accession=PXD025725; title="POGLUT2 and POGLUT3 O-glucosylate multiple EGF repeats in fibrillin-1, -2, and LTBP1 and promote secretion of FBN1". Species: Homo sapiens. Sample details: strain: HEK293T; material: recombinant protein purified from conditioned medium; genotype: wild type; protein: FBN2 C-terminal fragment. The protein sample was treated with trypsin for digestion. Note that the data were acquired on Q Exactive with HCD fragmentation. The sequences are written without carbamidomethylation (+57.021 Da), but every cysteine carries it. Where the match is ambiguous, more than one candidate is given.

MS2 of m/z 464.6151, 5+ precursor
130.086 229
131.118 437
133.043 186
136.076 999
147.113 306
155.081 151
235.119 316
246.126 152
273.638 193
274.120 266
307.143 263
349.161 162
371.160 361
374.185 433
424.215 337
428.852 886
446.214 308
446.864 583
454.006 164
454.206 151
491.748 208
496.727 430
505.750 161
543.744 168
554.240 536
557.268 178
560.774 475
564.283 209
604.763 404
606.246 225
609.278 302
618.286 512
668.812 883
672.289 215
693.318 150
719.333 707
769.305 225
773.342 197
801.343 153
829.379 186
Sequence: unknown